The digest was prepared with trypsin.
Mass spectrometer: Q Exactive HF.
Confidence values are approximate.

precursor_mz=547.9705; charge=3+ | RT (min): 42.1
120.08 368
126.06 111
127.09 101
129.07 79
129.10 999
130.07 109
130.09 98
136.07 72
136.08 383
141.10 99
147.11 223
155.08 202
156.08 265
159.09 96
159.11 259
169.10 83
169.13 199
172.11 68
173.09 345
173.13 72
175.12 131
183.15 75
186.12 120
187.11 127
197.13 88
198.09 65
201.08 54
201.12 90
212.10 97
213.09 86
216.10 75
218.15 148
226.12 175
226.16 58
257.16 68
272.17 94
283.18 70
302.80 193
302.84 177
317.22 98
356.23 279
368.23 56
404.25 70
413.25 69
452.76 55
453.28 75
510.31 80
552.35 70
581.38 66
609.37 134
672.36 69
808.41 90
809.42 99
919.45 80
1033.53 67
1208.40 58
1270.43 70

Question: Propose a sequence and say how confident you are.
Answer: AGKVPVGPQGAEFSVAK
Estimated confidence: firm

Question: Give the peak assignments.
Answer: b(3)-H2O++ (120.08) | b(2)+ (129.07) | y(1)-H2O+ (129.10) | y(1)-NH3+ (130.09) | y(1)+ (147.11) | y(3)++ (159.11) | y(2)-NH3+ (201.12) | y(2)+ (218.15) | b(3)+ (257.16) | y(3)+ (317.22) | b(4)+ (356.23) | y(4)+ (404.25) | b(5)+ (453.28) | a(7)+ (581.38) | b(7)+ (609.37) | y(8)+ (808.41) | y(9)-NH3+ (919.45) | y(10)+ (1033.53)

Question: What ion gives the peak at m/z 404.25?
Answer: mz=404.25; ion=y(4)+; description=the last 4 residues (SVAK), charge 1+